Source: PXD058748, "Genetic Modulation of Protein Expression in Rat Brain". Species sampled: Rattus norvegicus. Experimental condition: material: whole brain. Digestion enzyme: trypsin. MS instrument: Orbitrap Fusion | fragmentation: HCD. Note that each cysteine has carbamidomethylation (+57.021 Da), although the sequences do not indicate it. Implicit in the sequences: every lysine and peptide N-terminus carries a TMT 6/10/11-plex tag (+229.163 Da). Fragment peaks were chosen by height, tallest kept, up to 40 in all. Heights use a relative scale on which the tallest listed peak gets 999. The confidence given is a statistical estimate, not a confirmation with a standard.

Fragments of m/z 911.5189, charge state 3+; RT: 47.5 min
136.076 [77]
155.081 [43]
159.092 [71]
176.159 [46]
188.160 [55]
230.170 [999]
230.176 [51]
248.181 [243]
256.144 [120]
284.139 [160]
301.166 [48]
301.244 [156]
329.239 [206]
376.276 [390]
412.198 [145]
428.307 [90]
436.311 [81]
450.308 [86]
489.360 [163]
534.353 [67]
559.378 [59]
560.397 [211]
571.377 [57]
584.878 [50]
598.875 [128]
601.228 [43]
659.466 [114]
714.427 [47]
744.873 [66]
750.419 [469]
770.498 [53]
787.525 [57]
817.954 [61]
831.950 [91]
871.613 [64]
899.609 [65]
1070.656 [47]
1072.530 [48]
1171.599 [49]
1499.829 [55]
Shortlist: {"VVGGKPAEMGDYPWQVAIK": "99%"}
Chemical formula: C118[13C]12H205N26[15N]3O32S
Calculated monoisotopic mass: 2731.5340 Da
Precursor error: +0.3 ppm
Cleavages seen: 12 of 18
Source protein: Complement factor I (Cfi, Q9WUW3)
Stretches of unproven order: G3-K5, P6-A7, M9-D11, P13-W14
Ions assigned: 230.170 -> intact tag | 750.419 -> b11^2+ | 376.276 -> y1 | 560.397 -> y3 | 329.239 -> b1 | 489.360 -> y2 | 284.139 -> internal PW | 301.244 -> a1 | 412.198 -> internal PWQ | 598.875 -> b8^2+ | 256.144 -> internal PW-CO | 659.466 -> y4 | 831.950 -> b12^2+ | 428.307 -> b2 | 450.308 -> b5^2+ | 136.076 -> imm. Y | 159.092 -> imm. W | 534.353 -> b7^2+ | 899.609 -> b5 | 871.613 -> a5 | 571.377 -> internal VGGK | 787.525 -> y5 | 1499.829 -> b11 | 770.498 -> y5-NH3 | 1070.656 -> y7 | 601.228 -> internal PAEMGD